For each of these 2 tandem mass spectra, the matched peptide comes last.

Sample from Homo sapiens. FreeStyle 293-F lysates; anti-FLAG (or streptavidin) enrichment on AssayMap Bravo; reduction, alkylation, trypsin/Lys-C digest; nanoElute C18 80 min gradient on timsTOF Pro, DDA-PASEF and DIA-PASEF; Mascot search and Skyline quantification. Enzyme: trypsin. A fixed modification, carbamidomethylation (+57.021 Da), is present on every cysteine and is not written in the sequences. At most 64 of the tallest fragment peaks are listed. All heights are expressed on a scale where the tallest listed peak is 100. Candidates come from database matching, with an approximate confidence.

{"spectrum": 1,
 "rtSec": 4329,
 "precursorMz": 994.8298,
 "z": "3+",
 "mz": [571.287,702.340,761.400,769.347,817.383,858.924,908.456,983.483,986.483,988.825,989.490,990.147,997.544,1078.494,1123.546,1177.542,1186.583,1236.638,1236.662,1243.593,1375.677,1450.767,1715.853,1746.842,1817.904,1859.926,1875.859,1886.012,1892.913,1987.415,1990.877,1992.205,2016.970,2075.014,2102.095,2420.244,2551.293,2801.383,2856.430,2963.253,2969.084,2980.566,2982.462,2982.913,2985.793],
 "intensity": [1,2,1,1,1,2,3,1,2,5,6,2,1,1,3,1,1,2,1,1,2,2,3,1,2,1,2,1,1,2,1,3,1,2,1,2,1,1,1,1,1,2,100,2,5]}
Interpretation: (ac)-TCKMSQLERNIETIINTFHQYSVK (probable, 90%)
Molecular formula: C129H208N36O41S2; Mass error: -2.1 ppm; Protein match: Protein S100-A9 (S100A9, P06702); Species: Homo sapiens
Assignments: [(702.34, "b11²⁺"), (817.38, "b13²⁺"), (908.46, "y7"), (988.83, "p-H2O³⁺"), (1123.55, "y9"), (1236.64, "y10"), (1450.77, "y12"), (1746.84, "b14"), (1859.93, "b15"), (2075.01, "b17"), (2420.24, "y20"), (2551.29, "y21"), (2982.46, "p")]

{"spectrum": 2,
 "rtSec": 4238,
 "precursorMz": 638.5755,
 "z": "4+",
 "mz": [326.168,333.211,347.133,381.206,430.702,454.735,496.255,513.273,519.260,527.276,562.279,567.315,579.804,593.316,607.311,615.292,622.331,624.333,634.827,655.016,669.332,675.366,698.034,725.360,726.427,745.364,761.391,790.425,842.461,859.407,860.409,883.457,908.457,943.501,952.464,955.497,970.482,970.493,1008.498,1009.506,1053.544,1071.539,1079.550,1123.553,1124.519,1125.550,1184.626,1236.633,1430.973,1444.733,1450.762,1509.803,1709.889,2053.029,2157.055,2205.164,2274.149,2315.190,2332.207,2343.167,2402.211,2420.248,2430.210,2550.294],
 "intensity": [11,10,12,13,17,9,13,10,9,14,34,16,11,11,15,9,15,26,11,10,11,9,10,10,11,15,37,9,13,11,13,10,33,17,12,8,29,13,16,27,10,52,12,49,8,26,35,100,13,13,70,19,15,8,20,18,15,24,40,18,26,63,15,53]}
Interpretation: MSQLERNIETIINTFHQYSVK (secure, 99%)
Molecular formula: C112H179N31O35S; Mass error: -6.7 ppm; Protein match: Protein S100-A9 (S100A9, P06702); Species: Homo sapiens
Assignments: [(333.21, "y3"), (347.13, "b3"), (381.21, "y6²⁺"), (454.74, "y7²⁺"), (496.26, "y8-H2O²⁺"), (513.27, "LERN internal"), (527.28, "y13³⁺"), (562.28, "y9²⁺"), (607.31, "y5-NH3"), (624.33, "y5"), (655.02, "y16³⁺"), (675.37, "y11²⁺"), (698.03, "y17³⁺"), (745.36, "b6"), (761.39, "y6"), (859.41, "b7"), (908.46, "y7"), (1009.51, "y8"), (1123.55, "y9"), (1236.63, "y10"), (1450.76, "y12"), (2205.16, "y18"), (2315.19, "y19-H2O"), (2402.21, "y20-H2O"), (2420.25, "y20")]